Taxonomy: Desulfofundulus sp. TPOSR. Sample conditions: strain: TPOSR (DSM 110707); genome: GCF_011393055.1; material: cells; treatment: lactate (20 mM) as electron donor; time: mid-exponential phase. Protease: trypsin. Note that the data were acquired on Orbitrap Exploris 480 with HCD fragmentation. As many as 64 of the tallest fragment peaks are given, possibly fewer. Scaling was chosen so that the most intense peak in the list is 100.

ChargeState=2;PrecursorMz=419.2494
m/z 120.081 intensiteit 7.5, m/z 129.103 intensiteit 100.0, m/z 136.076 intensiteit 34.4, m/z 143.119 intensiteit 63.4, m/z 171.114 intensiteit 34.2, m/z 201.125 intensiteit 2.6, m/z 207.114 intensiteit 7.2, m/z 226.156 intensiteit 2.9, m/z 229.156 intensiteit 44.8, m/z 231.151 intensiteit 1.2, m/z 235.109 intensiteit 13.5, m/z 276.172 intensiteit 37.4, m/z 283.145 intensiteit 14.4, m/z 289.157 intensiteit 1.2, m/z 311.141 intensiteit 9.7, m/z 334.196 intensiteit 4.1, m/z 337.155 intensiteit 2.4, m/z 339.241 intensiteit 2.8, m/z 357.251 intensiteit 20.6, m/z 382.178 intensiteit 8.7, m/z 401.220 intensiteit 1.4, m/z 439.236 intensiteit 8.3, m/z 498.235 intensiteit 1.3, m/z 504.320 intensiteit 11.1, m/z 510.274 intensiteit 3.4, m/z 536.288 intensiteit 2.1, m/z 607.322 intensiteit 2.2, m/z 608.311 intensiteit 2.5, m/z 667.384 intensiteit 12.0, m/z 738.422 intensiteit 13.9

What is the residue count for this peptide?
A total of 7 residues.

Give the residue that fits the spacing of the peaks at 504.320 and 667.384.
The two peaks differ by 163.064; this matches tyrosine (Y), residue mass 163.063.

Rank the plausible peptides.
VAYFKPI
Confidence: very strong

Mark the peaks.
120.081 -> F immonium, 136.076 -> Y immonium, 143.119 -> a2, 171.114 -> b2, 207.114 -> AY-CO internal, 226.156 -> KP internal, 229.156 -> y2, 235.109 -> AY internal, 276.172 -> FK internal, 283.145 -> YF-CO internal, 311.141 -> YF internal, 334.196 -> y5 2+, 339.241 -> y3-H2O, 357.251 -> y3, 382.178 -> AYF internal, 439.236 -> YFK internal, 504.320 -> y4, 510.274 -> AYFK internal, 536.288 -> YFKP internal, 667.384 -> y5, 738.422 -> y6